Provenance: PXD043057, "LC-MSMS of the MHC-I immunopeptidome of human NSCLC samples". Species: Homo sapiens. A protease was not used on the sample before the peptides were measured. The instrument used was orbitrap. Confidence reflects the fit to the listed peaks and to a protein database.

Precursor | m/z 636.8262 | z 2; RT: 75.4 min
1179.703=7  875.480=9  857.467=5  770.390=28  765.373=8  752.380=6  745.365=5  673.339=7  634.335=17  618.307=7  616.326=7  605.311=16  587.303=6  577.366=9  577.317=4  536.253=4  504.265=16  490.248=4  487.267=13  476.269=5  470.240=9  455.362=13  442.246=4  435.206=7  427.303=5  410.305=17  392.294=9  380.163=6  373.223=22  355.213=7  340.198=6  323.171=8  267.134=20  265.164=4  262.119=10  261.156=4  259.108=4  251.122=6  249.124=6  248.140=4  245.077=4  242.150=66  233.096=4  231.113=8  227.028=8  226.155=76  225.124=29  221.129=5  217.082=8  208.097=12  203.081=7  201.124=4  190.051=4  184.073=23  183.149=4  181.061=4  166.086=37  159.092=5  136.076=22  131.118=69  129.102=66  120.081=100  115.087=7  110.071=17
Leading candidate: LQFNPKFMTF (99%)
Explained intensity: 41%
Source protein: WD repeat-containing protein 82 (WDR82, Q6UXN9)
Protein's organism: Homo sapiens
Measured neutral mass: 1271.638 Da
Stretches of unproven order: L1-Q2, F3-N4, K6-F7
Interpreted peaks: 166.086 y1 | 267.134 y2 | 673.339 y5 | 770.390 y6 | 242.150 b2 | 875.480 b7 | 249.124 y2-18 | 380.163 y3-18 | 752.380 y6-18 | 225.124 b2-17 | 857.467 b7-18 | 340.198 NPK internal | 373.223 PKF internal | 487.267 FNPK internal | 504.265 PKFM internal | 605.311 PKFMT internal | 120.081 immonium F